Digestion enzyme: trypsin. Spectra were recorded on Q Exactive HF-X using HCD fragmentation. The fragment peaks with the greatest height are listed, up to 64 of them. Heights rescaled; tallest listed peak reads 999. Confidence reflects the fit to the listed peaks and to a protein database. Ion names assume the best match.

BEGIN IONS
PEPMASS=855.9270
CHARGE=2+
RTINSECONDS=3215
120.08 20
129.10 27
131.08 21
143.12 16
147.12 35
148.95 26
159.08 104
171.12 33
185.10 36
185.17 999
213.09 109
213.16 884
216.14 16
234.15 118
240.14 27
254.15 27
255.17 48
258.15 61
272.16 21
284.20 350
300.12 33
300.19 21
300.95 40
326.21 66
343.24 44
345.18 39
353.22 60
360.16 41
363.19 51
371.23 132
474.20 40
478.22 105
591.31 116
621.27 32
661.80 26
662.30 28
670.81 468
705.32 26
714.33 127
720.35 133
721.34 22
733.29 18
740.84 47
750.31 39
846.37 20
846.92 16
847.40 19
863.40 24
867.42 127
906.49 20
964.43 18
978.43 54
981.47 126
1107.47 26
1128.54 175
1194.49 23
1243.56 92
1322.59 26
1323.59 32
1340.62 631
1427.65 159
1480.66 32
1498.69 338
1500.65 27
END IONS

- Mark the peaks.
  y1 147.12; y2 234.15; y3 363.19; y4 478.22; y5 591.31; y6 720.35; y7 867.42; y8 981.47; y9 1128.54; y10 1243.56; y11 1340.62; y11(2+) 670.81; y12 1427.65; y12(2+) 714.33; y13 1498.69; b2 213.16; b3 284.20; b4 371.23; y1-H2O 129.10; y2-H2O 216.14; y3-H2O 345.18; y8-NH3 964.43; y11-NH3 1323.59; y11-H2O(2+) 661.80; y11-NH3(2+) 662.30; y12-H2O(2+) 705.32; y13-H2O(2+) 740.84; b4-H2O 353.22; a2 185.17; a4 343.24; precursor-H2O(2+) 846.92; precursor-NH3(2+) 847.40; internal AS-CO 131.08; internal VA-CO 143.12; internal AS 159.08; internal VA 171.12; internal SP 185.10; internal PD 213.09; internal VAS-H2O 240.14; internal VAS 258.15; internal SPD 300.12; internal PDF 360.16; internal PDFN 474.20; internal PDFNF 621.27; imm F 120.08

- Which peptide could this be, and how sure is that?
  IVASPDFNFELDESK - 0.99

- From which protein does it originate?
  6-phospho-beta-glucosidase (MX635_07350, A0AAW8REY9, Carnobacterium divergens), residues 49 to 63; the same sequence is also encoded elsewhere (other genes: 1).

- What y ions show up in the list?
  y1, y2, y3, y4, y5, y6, y7, y8, y9, y10, y11, y12 and y13.

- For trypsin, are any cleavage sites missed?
  Zero missed sites.